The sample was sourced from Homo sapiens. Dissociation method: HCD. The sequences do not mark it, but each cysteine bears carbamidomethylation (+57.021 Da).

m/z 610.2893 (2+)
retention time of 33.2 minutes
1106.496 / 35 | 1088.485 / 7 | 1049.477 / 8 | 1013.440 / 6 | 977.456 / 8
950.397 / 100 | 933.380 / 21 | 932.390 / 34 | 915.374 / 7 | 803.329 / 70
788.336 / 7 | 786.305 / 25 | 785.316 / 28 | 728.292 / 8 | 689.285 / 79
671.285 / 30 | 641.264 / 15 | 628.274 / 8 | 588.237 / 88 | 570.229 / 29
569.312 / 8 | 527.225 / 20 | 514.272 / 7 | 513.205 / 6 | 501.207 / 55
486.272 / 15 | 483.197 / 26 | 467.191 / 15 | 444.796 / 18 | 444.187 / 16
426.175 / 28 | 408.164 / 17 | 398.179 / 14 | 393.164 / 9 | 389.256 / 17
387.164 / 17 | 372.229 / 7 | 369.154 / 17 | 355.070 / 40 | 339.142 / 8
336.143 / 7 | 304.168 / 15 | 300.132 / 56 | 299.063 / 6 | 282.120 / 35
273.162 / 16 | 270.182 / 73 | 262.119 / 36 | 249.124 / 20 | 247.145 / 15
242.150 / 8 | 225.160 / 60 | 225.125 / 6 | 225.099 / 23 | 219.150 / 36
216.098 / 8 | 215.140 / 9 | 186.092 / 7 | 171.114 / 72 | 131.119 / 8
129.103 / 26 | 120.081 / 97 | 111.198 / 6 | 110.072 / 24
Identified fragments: 950.397 y_10+, 120.081 F immonium, 588.237 y_7+, 689.285 y_8+, 270.182 b_3+, 171.114 b_2+, 803.329 y_9+, 300.132 y_3+, 501.207 y_6+, 219.150 internal VF-CO, 262.119 internal FN, 282.120 y_3-H2O+, 1106.496 y_12+, 932.390 y_10-H2O+, 671.285 y_8-H2O+, 570.229 y_7-H2O+, 426.175 y_5-H2O+, 785.316 y_9-H2O+, 483.197 y_6-H2O+, 786.305 y_9-NH3+, 110.072 H immonium, 225.099 internal SH, 933.380 y_10-NH3+, 387.164 y_4+, 369.154 y_4-H2O+, 444.187 y_5+, 247.145 internal VF, 304.168 internal GVF, 467.191 y_10-NH3++, 393.164 y_9-H2O++, 216.098 internal NT, 339.142 internal GGSH, 1049.477 y_11+, 514.272 b_5-NH3+, 336.143 y_8-H2O++, 1088.485 y_12-H2O+
Best hit: IGVFNTSGGSHSG
Chance of being right: 0.99
Modifications: none | Elemental formula: C51H78N16O19 | Monoisotopic mass: 1218.5629 Da | Precursor mass error: +0.9 ppm | Intensity explained: 76% | Bond coverage: 10 of 12 | Measured neutral mass: 1218.564 Da